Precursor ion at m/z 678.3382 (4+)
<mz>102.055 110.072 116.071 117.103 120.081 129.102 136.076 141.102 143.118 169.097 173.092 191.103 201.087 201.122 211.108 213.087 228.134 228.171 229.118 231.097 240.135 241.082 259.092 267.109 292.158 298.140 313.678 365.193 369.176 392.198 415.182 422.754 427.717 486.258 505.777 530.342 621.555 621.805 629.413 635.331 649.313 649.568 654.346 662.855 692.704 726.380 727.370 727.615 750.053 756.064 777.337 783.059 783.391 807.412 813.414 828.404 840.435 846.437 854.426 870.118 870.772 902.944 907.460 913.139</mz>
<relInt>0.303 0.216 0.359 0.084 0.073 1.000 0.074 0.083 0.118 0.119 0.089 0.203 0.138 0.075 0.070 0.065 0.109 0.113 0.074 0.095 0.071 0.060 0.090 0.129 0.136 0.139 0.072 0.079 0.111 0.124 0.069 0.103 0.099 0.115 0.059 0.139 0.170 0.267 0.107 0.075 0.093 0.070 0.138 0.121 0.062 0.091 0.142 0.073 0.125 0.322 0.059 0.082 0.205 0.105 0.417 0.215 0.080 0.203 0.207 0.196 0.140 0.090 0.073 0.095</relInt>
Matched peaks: 530.34 (y4), 629.41 (y5), 422.75 (y7 2+), 828.40 (y21 3+), 621.56 (y21 4+), 228.13 (b2), 365.19 (b3), 777.34 (b13 2+), 211.11 (b2-NH3), 102.06 (immonium E), 110.07 (immonium H), 621.81 (y21 4+ M+1)
Candidates, best first: {"VQHEMEEAQERADIAESQVNKLR": 0.90}
PTMs: none | Molecular formula: C111H184N36O41S | Calculated monoisotopic mass: 2709.3140 Da | Neutral mass: 2709.324 Da | Order taken from the database: V1-Q2, E4-D13, I14-E16, S17-Q18, N20-R23

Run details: Material from Siniperca chuatsi was analysed. Recorded for this sample: material: fermented fish (Chouguiyu); treatment: spontaneous fermentation; time: 8 days fermentation; extract: peptide extract (0.01 M HCl, ethanol deproteinised). Protease: none. Instrument: Q Exactive HF, HCD.